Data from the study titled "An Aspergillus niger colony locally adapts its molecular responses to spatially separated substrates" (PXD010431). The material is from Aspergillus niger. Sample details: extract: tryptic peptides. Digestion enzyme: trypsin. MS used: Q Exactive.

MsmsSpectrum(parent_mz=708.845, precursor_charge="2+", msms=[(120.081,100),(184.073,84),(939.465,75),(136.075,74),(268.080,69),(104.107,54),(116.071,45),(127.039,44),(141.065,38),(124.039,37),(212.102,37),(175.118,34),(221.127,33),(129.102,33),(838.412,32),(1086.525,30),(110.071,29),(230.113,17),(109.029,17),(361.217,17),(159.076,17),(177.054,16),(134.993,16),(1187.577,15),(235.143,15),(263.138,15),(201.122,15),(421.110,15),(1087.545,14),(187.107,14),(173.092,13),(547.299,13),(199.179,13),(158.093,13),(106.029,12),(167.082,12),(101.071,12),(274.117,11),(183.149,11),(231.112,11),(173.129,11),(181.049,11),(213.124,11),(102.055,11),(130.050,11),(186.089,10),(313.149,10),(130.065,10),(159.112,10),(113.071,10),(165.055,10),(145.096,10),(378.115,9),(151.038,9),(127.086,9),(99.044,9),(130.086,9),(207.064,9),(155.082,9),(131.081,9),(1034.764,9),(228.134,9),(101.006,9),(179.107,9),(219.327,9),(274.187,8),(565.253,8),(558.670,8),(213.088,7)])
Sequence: GTATFTQYWSVR (99%)
Modifications: none
Calculated mass: 1415.6834 Da
Bond coverage: 9 of 11
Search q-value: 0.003
Observed mass: 1415.675 Da
Cleavage: one end was not made by the enzyme
Fragment matches: 175.118 y1 | 274.187 y2 | 361.217 y3 | 547.299 y4 | 838.412 y6 | 939.465 y7 | 1086.525 y8 | 1187.577 y9 | 159.076 b2 | 230.113 b3 | 158.093 y1-NH3 | 141.065 b2-H2O | 212.102 b3-H2O | 313.149 b4-H2O | 131.081 a2 | 101.071 immonium Q | 120.081 immonium F | 136.075 immonium Y